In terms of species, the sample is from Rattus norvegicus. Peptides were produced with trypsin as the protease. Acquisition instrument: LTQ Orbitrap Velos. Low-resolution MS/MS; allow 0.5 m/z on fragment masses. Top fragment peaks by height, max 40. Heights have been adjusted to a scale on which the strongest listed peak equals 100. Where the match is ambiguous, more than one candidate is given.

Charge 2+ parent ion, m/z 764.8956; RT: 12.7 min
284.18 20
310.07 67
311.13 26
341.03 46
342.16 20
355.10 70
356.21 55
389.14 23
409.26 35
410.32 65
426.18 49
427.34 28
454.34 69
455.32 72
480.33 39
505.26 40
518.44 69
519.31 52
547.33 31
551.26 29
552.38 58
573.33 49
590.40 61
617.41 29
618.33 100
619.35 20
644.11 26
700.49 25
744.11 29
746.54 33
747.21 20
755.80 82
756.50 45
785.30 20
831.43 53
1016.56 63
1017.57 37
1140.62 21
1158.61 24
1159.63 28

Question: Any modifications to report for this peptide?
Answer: No.

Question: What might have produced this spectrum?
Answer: ELQAAGKSPEELEK, probability 99%

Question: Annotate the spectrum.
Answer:
  389.14 y3
  518.44 y4
  744.11 y6
  831.43 y7
  480.33 y8(2+)
  1016.56 y9
  1158.61 y11
  644.11 y12(2+)
  700.49 y13(2+)
  785.30 b8
  1140.62 b11
  552.38 b6-H2O
  755.80 precursor-H2O(2+)
  1017.57 y9 13C

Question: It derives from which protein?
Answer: Glucose-6-phosphate isomerase (Gpi, Q6P6V0), residues 448 to 461.

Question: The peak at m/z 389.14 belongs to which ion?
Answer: The identity of the m/z 389.14 peak is y3: the last 3 residues (LEK), charge 1+.

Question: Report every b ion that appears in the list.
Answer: b8 and b11.

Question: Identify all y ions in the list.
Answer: y3, y4, y6, y7, y8, y9, y11, y12 and y13.